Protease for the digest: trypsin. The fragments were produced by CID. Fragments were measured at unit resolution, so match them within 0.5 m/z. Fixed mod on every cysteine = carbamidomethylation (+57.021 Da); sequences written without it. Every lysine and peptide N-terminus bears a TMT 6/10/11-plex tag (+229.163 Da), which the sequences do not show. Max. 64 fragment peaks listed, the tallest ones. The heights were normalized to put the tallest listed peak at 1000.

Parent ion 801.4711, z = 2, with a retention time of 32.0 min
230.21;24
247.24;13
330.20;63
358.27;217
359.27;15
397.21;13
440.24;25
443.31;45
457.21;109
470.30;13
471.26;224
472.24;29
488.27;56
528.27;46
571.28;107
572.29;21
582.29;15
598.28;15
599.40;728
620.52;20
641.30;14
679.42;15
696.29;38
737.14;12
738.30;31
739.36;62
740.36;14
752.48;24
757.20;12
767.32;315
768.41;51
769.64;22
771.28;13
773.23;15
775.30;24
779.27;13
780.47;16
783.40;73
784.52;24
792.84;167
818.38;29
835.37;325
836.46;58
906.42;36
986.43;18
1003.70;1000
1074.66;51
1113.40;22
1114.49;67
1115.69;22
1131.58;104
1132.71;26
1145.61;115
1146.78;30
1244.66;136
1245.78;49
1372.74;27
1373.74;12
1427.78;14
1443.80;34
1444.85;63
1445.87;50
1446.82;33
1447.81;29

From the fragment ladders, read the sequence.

Taking the precursor at m/z 801.4711 with its charge of 2+, we get a neutral mass of 1600.928 Da.

Beginning at water plus a proton (19.018), read the y ions from the C-terminus:
y ion 457.21: +438.19 = unidentified residues
y ion 528.27: +71.06 = A
y ion 738.30: +210.03 = a gap consistent with L/I + P
y ion 835.37: +97.07 = P
y ion 906.42: +71.05 = A
y ion 1003.70: +97.28 = P
y ion 1131.58: +127.88 = Q
y ion 1244.66: +113.08 = L/I
Whole peptide (MH+) minus the last y ion: 357.27 = Q with the terminal +229.16

b ions: N-terminus first, starting mass one proton (1.007):
b1 358.27: +357.26 = Q with the terminal +229.16
b2 471.26: +112.99 = L/I
b3 599.40: +128.14 = Q
b4 696.29: +96.89 = P
b5 767.32: +71.03 = A
b ion 1074.66: +307.34 = a gap consistent with C(+57.02) + F, or C(+57.02) + M(+15.99)
b ion 1145.61: +70.95 = A
b ion 1427.78: +282.17 = unidentified residues
From the last b ion up to MH+ less water: 156.14 = R

The steps fix QLQPAP<210.03>A<282.17>R, where a mass stands for residues that they leave open. Any L could be I.

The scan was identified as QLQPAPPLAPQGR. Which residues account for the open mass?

210.03 Da is PL, whose residues add up to 210.137.
282.17 Da is PQG, whose residues add up to 282.133.
Peptide mass: 1600.925 Da (calculated).

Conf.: near certain
Ions assigned: a(1) at 330.20 | b(1) at 358.27 | b(1) isotope at 359.27 | y(4)-NH3 at 440.24 | a(2) at 443.31 | y(4) at 457.21 | b(2) at 471.26 | b(2) isotope at 472.24 | y(5) at 528.27 | a(3) at 571.28 | b(3)-NH3 at 582.29 | b(3) at 599.40 | b(4) at 696.29 | y(7) at 738.30 | a(5) at 739.36 | b(5) at 767.32 | b(5) isotope at 768.41 | y(8)-NH3 at 818.38 | y(8) at 835.37 | y(9) at 906.42 | y(10) at 1003.70 | b(8) at 1074.66 | y(11)-NH3 at 1114.49 | y(11) at 1131.58 | y(11) isotope at 1132.71 | b(9) at 1145.61 | b(9) isotope at 1146.78 | y(12) at 1244.66 | y(12) isotope at 1245.78 | b(12) at 1427.78